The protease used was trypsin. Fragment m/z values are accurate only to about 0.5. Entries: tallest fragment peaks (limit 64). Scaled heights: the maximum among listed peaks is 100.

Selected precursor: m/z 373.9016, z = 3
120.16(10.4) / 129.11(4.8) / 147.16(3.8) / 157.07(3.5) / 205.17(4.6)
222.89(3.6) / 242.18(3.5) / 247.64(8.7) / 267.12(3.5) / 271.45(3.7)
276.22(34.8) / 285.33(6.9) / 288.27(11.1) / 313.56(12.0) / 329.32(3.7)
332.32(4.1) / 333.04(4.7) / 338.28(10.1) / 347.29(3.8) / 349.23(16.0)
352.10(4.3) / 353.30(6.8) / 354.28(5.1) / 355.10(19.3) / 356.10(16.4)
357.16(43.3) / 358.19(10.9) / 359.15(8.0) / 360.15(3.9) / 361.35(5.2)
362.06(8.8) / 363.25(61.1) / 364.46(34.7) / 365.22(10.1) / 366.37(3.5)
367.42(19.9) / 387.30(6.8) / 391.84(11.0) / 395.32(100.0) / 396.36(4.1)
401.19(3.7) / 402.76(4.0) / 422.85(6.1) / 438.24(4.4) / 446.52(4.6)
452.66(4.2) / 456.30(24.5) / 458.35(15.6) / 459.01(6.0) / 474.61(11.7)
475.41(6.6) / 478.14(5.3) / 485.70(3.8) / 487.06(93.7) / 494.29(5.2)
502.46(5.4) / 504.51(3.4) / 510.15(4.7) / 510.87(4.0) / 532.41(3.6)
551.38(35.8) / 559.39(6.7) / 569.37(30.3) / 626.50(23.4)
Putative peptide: KLTLIGVGYR - 99%
Modified residues: none
Formula: C52H90N14O13
Calculated mass: 1118.6812 Da
Error: +1.6 ppm
Share of listed intensity explained: 41%
Residues whose order the peaks leave open: K1-L2, T3-L4, Y9-R10
Fragment ions:
  338.28 y2
  395.32 y3
  494.29 y4
  247.64 y4++
  551.38 y5
  276.22 y5++
  242.18 b2
  456.30 b4
  569.37 b5
  626.50 b6
  363.25 b7++
  391.84 b8++
  396.36 y3 M+1